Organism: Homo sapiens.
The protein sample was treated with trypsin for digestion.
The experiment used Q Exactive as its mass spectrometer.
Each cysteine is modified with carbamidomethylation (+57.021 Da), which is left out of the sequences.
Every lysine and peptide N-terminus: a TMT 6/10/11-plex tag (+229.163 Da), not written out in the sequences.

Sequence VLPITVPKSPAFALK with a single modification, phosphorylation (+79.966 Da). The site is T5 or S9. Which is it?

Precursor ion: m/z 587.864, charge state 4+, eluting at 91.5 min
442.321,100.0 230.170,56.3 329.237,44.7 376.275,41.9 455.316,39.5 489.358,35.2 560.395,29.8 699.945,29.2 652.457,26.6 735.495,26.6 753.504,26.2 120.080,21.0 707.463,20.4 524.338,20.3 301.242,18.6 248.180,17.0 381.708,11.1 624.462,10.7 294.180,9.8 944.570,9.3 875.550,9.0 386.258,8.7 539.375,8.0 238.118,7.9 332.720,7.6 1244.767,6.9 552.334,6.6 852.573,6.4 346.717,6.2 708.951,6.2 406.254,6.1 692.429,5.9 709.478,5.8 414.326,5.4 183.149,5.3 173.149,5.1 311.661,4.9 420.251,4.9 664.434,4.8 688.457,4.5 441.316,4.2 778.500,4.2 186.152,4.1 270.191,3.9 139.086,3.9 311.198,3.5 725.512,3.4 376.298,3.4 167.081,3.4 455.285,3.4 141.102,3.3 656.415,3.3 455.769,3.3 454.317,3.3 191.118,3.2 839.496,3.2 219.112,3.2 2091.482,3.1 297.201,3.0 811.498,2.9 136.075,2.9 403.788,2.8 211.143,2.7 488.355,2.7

Position of the modification: S9. Written out: VLPITVPKS[Phospho]PAFALK. S9 accounts for b5 at 753.504 and b6 at 852.573, which T5 cannot do.

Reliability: very strong
Interpreted peaks:
- b2, 442.321
- intact tag, 230.170
- b1, 329.237
- y1, 376.275
- int PK, 455.316
- y2, 489.358
- y3, 560.395
- y9-H3PO4 2+, 699.945
- b4, 652.457
- b5-H2O, 735.495
- b5, 753.504
- imm(F), 120.080
- y4, 707.463
- a1, 301.242
- a4, 624.462
- y7-H3PO4, 944.570
- y6, 875.550
- b3, 539.375
- b6, 852.573
- a2, 414.326
- int LP-CO, 183.149
- b9-H3PO4 2+, 688.457
- y5, 778.500
- a5, 725.512
- int AF-CO, 191.118
- int AF, 219.112
- int LP, 211.143